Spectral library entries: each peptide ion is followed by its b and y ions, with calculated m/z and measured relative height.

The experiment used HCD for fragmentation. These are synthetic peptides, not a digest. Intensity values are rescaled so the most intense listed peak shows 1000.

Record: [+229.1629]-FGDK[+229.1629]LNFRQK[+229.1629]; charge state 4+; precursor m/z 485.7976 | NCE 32
• 252.671 <33> y2++
• 376.276 <483> y1
• 377.239 <33> b1
• 404.256 <83> y4++
• 434.260 <67> b2
• 453.776 <600> b4++
• 461.277 <83> y5++
• 464.634 <1000> y7+++
• 479.619 <517> b8+++
• 504.334 <550> y2
• 510.318 <417> b5++
• 517.819 <83> y6++
• 521.984 <167> y9+++
• 522.305 <200> b9+++
• 549.287 <417> b3
• 567.340 <683> b6++
• 640.874 <167> b7++

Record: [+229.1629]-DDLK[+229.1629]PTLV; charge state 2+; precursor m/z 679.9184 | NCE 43
• 231.170 <100> y2
• 345.197 <490> b1
• 429.271 <80> y4
• 460.224 <1000> b2
• 465.787 <370> b4++
• 514.313 <60> b5++
• 564.837 <180> b6++
• 573.308 <330> b3
• 621.379 <60> b7++
• 786.529 <80> y5
• 899.613 <60> y6
• 930.566 <20> b4
• 1014.640 <50> y7

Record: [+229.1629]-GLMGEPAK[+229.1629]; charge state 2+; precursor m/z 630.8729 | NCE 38
• 287.192 <180> b1
• 376.276 <1000> y1
• 400.276 <230> b2
• 447.313 <40> y2
• 531.316 <140> b3
• 544.366 <660> y3
• 588.338 <120> b4
• 673.408 <40> y4
• 717.380 <380> b5
• 730.430 <160> y5
• 814.433 <40> b6
• 861.470 <110> y6
• 885.470 <40> b7
• 974.554 <30> y7

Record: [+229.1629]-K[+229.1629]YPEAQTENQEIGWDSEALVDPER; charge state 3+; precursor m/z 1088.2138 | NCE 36
• 175.119 <190> y1
• 294.218 <30> b1++
• 304.162 <10> y2
• 375.749 <40> b2++
• 401.214 <1000> y3
• 488.797 <120> b4++
• 516.241 <80> y4
• 524.316 <70> b5++
• 587.428 <130> b1
• 588.345 <180> b6++
• 615.310 <40> y5
• 638.869 <100> b7++
• 703.390 <190> b8++
• 728.394 <40> y6
• 750.491 <130> b2
• 760.411 <210> b9++
• 799.431 <80> y7
• 824.441 <220> b10++
• 888.962 <320> b11++
• 928.473 <40> y8
• 945.504 <70> b12++
• 974.015 <60> b13++
• 976.587 <80> b4
• 1015.505 <170> y9
• 1047.624 <70> b5
• 1124.568 <20> b15++
• 1130.532 <120> y10
• 1175.682 <70> b6
• 1268.124 <10> b18++
• 1276.730 <30> b7
• 1316.612 <60> y11
• 1373.633 <270> y12
• 1405.773 <50> b8
• 1486.717 <90> y13
• 1519.816 <30> b9
• 1615.760 <30> y14

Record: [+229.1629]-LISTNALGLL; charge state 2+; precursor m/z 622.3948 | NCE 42
• 132.102 <70> y1
• 245.186 <70> y2
• 343.254 <400> b1
• 456.338 <410> b2
• 543.370 <280> b3
• 644.418 <280> b4
• 758.461 <1000> b5
• 829.498 <820> b6
• 942.582 <120> b7
• 999.604 <200> b8